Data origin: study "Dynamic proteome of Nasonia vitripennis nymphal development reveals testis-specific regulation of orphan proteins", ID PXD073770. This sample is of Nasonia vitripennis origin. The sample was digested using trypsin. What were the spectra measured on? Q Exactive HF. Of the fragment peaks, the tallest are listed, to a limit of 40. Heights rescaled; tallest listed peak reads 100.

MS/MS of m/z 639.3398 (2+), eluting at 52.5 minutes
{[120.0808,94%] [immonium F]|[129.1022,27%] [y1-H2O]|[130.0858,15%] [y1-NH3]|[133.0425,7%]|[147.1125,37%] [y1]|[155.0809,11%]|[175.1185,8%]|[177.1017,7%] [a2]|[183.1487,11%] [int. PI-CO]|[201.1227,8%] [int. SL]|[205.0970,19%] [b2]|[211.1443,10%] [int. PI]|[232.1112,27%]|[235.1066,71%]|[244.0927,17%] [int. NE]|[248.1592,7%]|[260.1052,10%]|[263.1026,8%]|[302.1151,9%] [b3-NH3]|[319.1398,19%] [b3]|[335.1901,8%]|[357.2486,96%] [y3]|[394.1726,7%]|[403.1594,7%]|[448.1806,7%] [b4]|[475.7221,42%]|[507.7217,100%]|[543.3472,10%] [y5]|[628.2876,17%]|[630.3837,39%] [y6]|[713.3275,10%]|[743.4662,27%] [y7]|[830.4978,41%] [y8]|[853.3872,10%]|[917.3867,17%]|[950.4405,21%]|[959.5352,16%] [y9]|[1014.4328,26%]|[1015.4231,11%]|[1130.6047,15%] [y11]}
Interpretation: FGNESLSSVPIK
Assignment confidence: very strong
Modified residues: none
Chemical formula: C57H92N14O19
Calculated monoisotopic mass: 1276.6663 Da
Explained intensity: 55%
Bond coverage: 9 of 11
Protein match: Tyrosinase copper-binding domain-containing protein (100116823, A0A7M6UVN2)
Location: 49-60
Residues whose order the peaks leave open: S8-V9, P10-I11
Likely co-fragmented peptide: DFPGM(+15.99)C(+57.02)FASTK (2+), giving 248.1592: y2, 263.1026: b2, 335.1901: y3, 713.3275: y6, 917.3867: y8, 1014.4328: y9